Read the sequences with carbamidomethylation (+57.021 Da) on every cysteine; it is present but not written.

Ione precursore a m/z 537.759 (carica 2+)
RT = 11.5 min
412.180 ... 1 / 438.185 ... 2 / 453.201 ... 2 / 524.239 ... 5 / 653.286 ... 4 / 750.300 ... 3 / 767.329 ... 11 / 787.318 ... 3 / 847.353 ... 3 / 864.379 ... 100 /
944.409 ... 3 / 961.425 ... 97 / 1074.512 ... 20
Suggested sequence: LPPNEAYDR
Assignment confidence: 99%
Modified residues: none
Calculated monoisotopic mass: 1073.5142 Da
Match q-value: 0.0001
Protein: Cytochrome b-c1 complex subunit 7 (PDIGIT_LOCUS11425, A0A9W4UP93)
Protein's organism: Periconia digitata
Order not fixed by the main ion series: Y7-R9
What each peak is: 864.379 [y7]; 961.425 [y8]; 1074.512 [precursor]; 767.329 [y6]; 524.239 [y4]; 653.286 [y5]; 750.300 [y6-17]; 847.353 [y7-17]; 944.409 [y8-17]; 453.201 [y3]; 412.180 [int. PNEA]

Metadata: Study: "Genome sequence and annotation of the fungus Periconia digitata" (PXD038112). Source species: Periconia digitata. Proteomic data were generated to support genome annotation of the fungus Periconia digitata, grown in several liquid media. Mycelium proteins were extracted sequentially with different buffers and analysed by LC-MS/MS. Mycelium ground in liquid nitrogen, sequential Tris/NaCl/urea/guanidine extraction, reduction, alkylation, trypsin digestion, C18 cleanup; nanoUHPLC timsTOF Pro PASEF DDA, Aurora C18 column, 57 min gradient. Recorded for this sample: strain: Y3 (CNCM I-4278); material: mycelium. Peptides were produced with trypsin as the protease. Instrument | timsTOF Pro.